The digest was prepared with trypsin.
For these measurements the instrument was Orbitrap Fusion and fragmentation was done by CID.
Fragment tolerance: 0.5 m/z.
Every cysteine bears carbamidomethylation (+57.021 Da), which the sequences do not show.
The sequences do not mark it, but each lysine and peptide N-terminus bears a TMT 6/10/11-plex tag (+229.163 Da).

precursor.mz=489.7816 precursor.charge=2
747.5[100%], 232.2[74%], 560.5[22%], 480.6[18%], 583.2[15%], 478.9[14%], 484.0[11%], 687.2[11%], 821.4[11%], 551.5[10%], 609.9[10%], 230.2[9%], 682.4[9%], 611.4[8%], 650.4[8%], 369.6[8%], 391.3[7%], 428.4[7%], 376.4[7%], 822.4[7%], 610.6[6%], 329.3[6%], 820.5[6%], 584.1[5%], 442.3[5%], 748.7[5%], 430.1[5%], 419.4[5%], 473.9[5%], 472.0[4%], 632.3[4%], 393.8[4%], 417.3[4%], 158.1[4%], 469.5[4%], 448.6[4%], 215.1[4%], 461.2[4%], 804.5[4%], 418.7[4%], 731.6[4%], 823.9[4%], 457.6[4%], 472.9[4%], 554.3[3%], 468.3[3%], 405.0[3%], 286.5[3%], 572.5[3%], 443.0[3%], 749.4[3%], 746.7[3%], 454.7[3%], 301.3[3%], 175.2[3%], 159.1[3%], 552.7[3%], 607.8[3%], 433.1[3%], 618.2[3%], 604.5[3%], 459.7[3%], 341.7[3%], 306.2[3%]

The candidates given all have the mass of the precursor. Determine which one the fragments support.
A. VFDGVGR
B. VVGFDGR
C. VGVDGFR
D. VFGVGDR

The answer is B, VVGFDGR. A count of matched b and y ions gives 6 for A, 9 for B, 4 for C and 5 for D.

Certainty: strong, 90%
Assigned peaks:
- b5, 747.5
- y2, 232.2
- prec-H2O^2, 480.6
- y5, 551.5
- y6, 650.4
- b2, 428.4
- y2-NH3, 215.1
- b6, 804.5
- a1, 301.3
- y1, 175.2
- a4, 604.5